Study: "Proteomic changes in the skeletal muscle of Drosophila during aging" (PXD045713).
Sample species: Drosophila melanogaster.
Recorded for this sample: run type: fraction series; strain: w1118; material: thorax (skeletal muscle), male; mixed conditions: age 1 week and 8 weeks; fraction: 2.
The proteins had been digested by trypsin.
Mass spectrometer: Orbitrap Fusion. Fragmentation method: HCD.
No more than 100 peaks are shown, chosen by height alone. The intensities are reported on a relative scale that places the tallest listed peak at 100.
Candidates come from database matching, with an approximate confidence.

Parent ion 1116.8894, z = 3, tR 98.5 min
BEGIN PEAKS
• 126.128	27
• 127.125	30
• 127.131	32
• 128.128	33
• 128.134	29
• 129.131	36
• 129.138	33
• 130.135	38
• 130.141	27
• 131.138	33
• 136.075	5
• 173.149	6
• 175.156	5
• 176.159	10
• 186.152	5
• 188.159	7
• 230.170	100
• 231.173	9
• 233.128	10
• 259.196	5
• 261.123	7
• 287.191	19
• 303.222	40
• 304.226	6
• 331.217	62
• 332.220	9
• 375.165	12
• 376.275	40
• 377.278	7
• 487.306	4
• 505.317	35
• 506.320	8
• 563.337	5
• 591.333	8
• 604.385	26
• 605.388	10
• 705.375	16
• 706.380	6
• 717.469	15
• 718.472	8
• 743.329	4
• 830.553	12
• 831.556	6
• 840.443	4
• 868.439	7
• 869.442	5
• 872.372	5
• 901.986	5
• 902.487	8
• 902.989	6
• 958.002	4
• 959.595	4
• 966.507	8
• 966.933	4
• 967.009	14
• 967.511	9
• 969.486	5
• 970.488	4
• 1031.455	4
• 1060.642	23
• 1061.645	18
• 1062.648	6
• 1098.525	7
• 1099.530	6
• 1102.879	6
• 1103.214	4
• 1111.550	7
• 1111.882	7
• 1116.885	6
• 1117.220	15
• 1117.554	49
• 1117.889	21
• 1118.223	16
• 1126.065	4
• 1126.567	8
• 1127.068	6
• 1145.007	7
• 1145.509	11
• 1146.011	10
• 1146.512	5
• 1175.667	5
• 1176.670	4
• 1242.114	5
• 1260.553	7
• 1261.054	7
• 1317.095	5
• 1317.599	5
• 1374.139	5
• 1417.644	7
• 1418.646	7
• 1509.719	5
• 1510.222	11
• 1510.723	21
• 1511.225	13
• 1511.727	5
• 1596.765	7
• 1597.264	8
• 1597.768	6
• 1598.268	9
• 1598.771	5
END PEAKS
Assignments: 126.128 [reporter], 127.125 [reporter], 127.131 [reporter], 128.128 [reporter], 128.134 [reporter], 129.131 [reporter], 129.138 [reporter], 130.135 [reporter], 130.141 [reporter], 131.138 [reporter], 136.075 [immonium Y], 230.170 [cleaved tag], 231.173 [cleaved tag iso1], 233.128 [int PY-CO], 261.123 [int PY], 303.222 [a1], 304.226 [a1 iso1], 331.217 [b1], 332.220 [b1 iso1], 375.165 [int PYN], 376.275 [y1], 377.278 [y1 iso1], 487.306 [y2-H2O], 505.317 [y2], 506.320 [y2 iso1], 563.337 [a3], 591.333 [b3], 604.385 [y3], 605.388 [y3 iso1], 705.375 [b4], 706.380 [b4 iso1], 717.469 [y4], 718.472 [y4 iso1], 830.553 [y5], 831.556 [y5 iso1], 840.443 [a5], 868.439 [b5], 869.442 [b5 iso1], 901.986 [y13++], 902.487 [y13++ iso1], 902.989 [y13++ iso2], 958.002 [y14-NH3++], 959.595 [y6], 966.507 [y14++], 967.009 [y14++ iso1], 967.511 [y14++ iso2], 969.486 [b6], 970.488 [b6 iso1], 1060.642 [y7], 1061.645 [y7 iso1], 1062.648 [y7 iso2], 1098.525 [b7], 1099.530 [b7 iso1], 1116.885 [prec+++], 1117.220 [prec+++ iso1], 1117.554 [prec+++ iso2], 1117.889 [prec+++ iso3], 1126.065 [y17++], 1126.567 [y17++ iso1], 1127.068 [y17++ iso2], 1145.007 [b17++], 1145.509 [b17++ iso1], 1146.011 [b17++ iso2], 1146.512 [b17++ iso3], 1175.667 [y8], 1176.670 [y8 iso1], 1417.644 [b10], 1418.646 [b10 iso1], 1509.719 [y23++], 1510.222 [y23++ iso1], 1510.723 [y23++ iso2], 1511.225 [y23++ iso3]
Top candidate: [TMT6plex]-TPYNYTEGFDENRDELDTELLVEK[TMT6plex]
Chance of being right: 0.99
Alternatives: none
Mods: a TMT 6/10/11-plex tag on the N-terminus and a TMT 6/10/11-plex tag on K24; Chemical formula: C142[13C]8H228N32[15N]2O52; Calculated monoisotopic mass: 3347.6451 Da; Error: +0.4 ppm; Bond coverage: 16 of 23; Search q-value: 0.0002; Protein: Inhibitor-2, isoform B (I-2, A8JNP7); Location: 165-188; Precursor neutral mass: 3347.646 Da; Residues the ladder does not order: P2-Y3, G8-D10, N12-L16